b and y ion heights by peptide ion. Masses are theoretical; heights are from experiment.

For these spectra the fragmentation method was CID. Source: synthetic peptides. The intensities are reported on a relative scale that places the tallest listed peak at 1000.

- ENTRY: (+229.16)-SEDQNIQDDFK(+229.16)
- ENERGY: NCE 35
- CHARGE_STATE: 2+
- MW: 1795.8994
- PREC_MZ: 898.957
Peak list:
317.202 30 "b1+";
376.276 110 "y1+";
446.245 130 "b2+";
523.344 1000 "y2+";
561.272 820 "b3+";
638.371 600 "y3+";
689.330 70 "b4+";
753.398 160 "y4+";
803.373 210 "b5+";
881.457 260 "y5+";
916.457 180 "b6+";
994.541 90 "y6+";
1044.516 170 "b7+";
1108.584 90 "y7+";
1159.543 620 "b8+";
1236.642 380 "y8+";
1274.570 860 "b9+";
1351.669 120 "y9+";
1421.638 100 "b10+";
1480.712 40 "y10+"

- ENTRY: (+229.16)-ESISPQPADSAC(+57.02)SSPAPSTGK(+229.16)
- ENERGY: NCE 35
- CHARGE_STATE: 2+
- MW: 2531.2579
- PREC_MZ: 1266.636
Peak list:
359.213 20 "b1+";
376.276 30 "y1+";
433.297 80 "y2+";
446.245 130 "b2+";
534.345 70 "y3+";
559.329 220 "b3+";
621.377 30 "y4+";
646.361 410 "b4+";
718.430 750 "y5+";
743.414 10 "b5+";
789.467 60 "y6+";
831.404 50 "y15++";
871.472 470 "b6+";
886.520 650 "y7+";
943.959 80 "y17++";
968.525 20 "b7+";
973.552 200 "y8+";
987.475 30 "y18++";
1039.562 130 "b8+";
1060.584 140 "y9+";
1087.533 20 "y20++";
1154.589 1000 "b9+";
1220.614 220 "y10+";
1241.621 60 "b10+";
1291.651 70 "y11+";
1312.658 110 "b11+";
1378.683 980 "y12+";
1472.689 90 "b12+";
1493.710 140 "y13+";
1559.721 90 "b13+";
1564.747 20 "y14+";
1646.753 240 "b14+";
1661.800 600 "y15+";
1743.806 20 "b15+";
1814.843 370 "b16+";
1886.911 370 "y17+";
1973.944 180 "y18+";
1998.928 30 "b18+"

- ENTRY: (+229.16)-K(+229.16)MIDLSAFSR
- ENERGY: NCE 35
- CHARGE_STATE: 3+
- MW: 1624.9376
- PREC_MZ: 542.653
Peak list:
175.119 70 "y1+";
262.151 12 "y2+";
294.218 140 "b1++";
359.738 198 "b2++";
409.219 23 "y3+";
416.280 198 "b3++";
454.745 35 "y8++";
473.793 1000 "b4++";
480.257 47 "y4+";
530.335 128 "b5++";
567.289 93 "y5+";
573.852 314 "b6++";
587.428 23 "b1+";
609.370 488 "b7++";
680.373 546 "y6+";
682.904 244 "b8++";
718.469 70 "b2+";
726.420 279 "b9++";
795.400 174 "y7+";
908.484 58 "y8+";
1039.524 47 "y9+"

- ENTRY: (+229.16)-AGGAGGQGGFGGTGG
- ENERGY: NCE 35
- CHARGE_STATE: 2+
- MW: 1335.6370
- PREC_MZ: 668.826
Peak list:
234.108 71 "y3+";
291.130 71 "y4+";
301.207 71 "b1+";
348.151 238 "y5+";
358.229 48 "b2+";
415.250 48 "b3+";
486.287 286 "b4+";
495.220 548 "y6+";
543.309 167 "b5+";
552.241 524 "y7+";
600.330 119 "b6+";
609.263 548 "y8+";
728.389 691 "b7+";
737.321 71 "y9+";
785.410 262 "b8+";
794.343 71 "y10+";
842.432 357 "b9+";
851.364 214 "y11+";
922.401 48 "y12+";
979.423 24 "y13+";
989.500 1000 "b10+";
1036.444 95 "y14+";
1046.522 310 "b11+";
1103.543 191 "b12+"

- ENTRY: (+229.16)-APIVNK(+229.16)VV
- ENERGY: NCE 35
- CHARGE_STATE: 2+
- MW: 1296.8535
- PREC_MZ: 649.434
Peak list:
301.207 470 "b1+";
398.260 20 "b2+";
450.808 40 "y6++";
499.334 130 "y7++";
511.344 80 "b3+";
541.360 460 "b6++";
574.413 60 "y3+";
590.895 720 "b7++";
610.413 90 "b4+";
688.456 150 "y4+";
724.456 40 "b5+";
787.524 140 "y5+";
900.608 20 "y6+";
997.661 1000 "y7+"

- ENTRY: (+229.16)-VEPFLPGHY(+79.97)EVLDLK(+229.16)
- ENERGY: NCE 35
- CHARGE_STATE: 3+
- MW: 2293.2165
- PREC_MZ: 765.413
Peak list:
302.697 10 "y3++";
329.239 50 "b1+";
359.239 30 "y4++";
376.276 520 "y1+";
408.773 10 "y5++";
458.281 190 "b2+";
473.295 130 "y6++";
489.360 600 "y2+";
553.813 120 "b8++";
555.334 10 "b3+";
594.809 100 "y7++";
604.387 400 "y3+";
663.339 210 "y8++";
675.328 330 "b9++";
691.850 140 "y9++";
702.402 220 "b4+";
717.471 480 "y4+";
739.850 600 "b10++";
740.376 980 "y10++";
789.384 710 "b11++";
796.918 90 "y11++";
815.486 1000 "b5+";
816.539 670 "y5+";
845.926 360 "b12++";
870.452 30 "y12++";
903.439 920 "b13++";
912.539 40 "b6+";
918.979 50 "y13++";
945.582 180 "y6+";
959.981 310 "b14++";
969.561 140 "b7+";
983.500 10 "y14++";
1106.620 40 "b8+";
1188.611 580 "y7+";
1325.670 10 "y8+";
1382.692 20 "y9+";
1479.745 20 "y10+"

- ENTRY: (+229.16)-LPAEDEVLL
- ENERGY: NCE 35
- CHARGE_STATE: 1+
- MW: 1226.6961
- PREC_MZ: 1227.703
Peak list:
343.254 10 "b1+";
440.307 20 "b2+";
511.344 30 "b3+";
640.387 80 "b4+";
755.414 370 "b5+";
884.456 460 "b6+";
885.456 210 "y8+";
983.525 870 "b7+";
1096.609 1000 "b8+"

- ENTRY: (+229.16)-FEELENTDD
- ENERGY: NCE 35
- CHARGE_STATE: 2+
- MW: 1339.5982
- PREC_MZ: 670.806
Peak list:
249.072 203 "y2+";
350.119 203 "y3+";
377.239 31 "b1+";
464.162 469 "y4+";
506.281 109 "b2+";
593.205 281 "y5+";
635.324 312 "b3+";
706.289 109 "y6+";
748.408 609 "b4+";
835.332 62 "y7+";
877.450 1000 "b5+";
964.374 31 "y8+";
991.493 453 "b6+";
1092.541 516 "b7+";
1207.568 16 "b8+"

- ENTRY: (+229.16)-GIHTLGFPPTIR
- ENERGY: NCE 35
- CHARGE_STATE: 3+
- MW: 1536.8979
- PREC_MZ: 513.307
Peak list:
175.119 20 "y1+";
243.655 10 "y4++";
269.171 120 "b3++";
287.192 10 "b1+";
288.203 20 "y2+";
292.182 350 "y5++";
319.695 400 "b4++";
365.716 30 "y6++";
376.237 190 "b5++";
400.276 90 "b2+";
404.748 480 "b6++";
478.282 550 "b7++";
486.303 190 "y4+";
501.293 150 "y9++";
526.808 40 "b8++";
537.335 160 "b3+";
583.356 1000 "y5+";
626.364 40 "y11++";
638.382 50 "b4+";
682.400 20 "b11++";
730.425 140 "y6+";
787.446 640 "y7+";
808.488 20 "b6+";
900.530 100 "y8+";
955.556 70 "b7+";
1001.578 10 "y9+"

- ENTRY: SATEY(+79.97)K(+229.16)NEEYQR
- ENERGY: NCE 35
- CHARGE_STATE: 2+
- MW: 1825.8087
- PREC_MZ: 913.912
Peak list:
303.178 80 "y2+";
419.688 20 "y6++";
466.241 470 "y3+";
552.252 40 "b7++";
595.283 470 "y4+";
598.317 180 "y7++";
616.773 50 "b8++";
681.295 30 "b9++";
719.832 450 "y8++";
724.326 210 "y5+";
762.826 20 "b10++";
784.353 100 "y9++";
826.856 460 "b11++";
834.877 1000 "y10++";
838.369 250 "y6+";
870.396 440 "y11++";
989.454 140 "b6+";
1103.497 110 "b7+";
1195.627 40 "y7+";
1232.540 390 "b8+";
1361.582 360 "b9+";
1438.656 50 "y8+";
1524.646 140 "b10+";
1567.699 20 "y9+";
1652.704 210 "b11+";
1668.747 60 "y10+"